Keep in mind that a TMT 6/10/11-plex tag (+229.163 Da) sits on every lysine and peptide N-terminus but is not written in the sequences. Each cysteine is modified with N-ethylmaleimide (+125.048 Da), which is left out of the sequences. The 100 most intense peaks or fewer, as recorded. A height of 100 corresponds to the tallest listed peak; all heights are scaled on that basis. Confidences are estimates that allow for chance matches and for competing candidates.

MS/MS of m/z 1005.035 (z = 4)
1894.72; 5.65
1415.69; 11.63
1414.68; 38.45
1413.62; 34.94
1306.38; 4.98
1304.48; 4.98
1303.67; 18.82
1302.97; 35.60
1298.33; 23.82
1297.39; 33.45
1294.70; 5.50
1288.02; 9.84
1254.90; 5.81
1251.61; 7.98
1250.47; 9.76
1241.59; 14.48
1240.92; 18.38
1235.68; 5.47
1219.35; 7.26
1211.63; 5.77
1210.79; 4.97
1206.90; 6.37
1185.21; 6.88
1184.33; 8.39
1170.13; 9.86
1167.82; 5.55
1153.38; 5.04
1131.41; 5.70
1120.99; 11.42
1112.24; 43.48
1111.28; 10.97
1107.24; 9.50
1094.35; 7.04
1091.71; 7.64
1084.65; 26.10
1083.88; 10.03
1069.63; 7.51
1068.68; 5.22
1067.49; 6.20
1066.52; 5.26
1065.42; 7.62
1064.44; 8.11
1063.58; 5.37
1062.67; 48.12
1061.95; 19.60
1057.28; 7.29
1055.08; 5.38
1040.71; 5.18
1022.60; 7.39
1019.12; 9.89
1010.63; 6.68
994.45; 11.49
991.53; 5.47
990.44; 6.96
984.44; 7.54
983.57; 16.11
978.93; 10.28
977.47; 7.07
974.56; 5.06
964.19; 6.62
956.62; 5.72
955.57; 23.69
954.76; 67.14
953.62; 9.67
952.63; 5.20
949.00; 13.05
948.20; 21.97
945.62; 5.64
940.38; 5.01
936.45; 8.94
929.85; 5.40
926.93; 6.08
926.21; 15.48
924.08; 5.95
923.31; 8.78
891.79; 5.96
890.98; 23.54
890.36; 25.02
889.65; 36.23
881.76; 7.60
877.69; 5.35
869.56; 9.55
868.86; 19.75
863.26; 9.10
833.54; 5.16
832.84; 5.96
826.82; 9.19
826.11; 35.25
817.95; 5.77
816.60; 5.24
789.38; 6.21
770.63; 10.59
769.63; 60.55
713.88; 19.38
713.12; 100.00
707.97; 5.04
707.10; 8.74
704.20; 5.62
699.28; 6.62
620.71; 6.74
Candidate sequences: {"VMEVTFQGEYPATLVSQGAEIIPSGTEHPVFPK": "99%"}
Modifications: only the fixed ones
Theoretical neutral mass: 4016.1011 Da
Backbone bonds with an ion: 13 of 32
From protein: FMR1-interacting protein NUFIP2 (Nufip2, Q5F2E7)
Position in protein: 529-561
Ions assigned: 713.12 = y11(2+), 769.63 = y12(2+), 789.38 = b5, 816.60 = y5, 826.11 = y13(2+), 868.86 = y23(3+), 923.31 = y24(3+), 926.21 = y15(2+), 936.45 = b6, 948.20 = b15(2+), 953.62 = y6, 954.76 = y16(2+), 1061.95 = y18(2+), 1064.44 = b7, 1083.88 = b18(2+), 1184.33 = b20(2+), 1240.92 = b21(2+) or y9, 1250.47 = b9, 1251.61 = b9 iso1, 1297.39 = b22(2+), 1302.97 = y23(2+), 1413.62 = b10, 1414.68 = b10 iso1

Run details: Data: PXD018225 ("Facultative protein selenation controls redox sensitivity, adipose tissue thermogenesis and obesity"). Source organism: Mus musculus. Digest: trypsin. The instrument in this experiment was LTQ Orbitrap Velos; ions were fragmented by CID. Fragment tolerance: 0.5 m/z.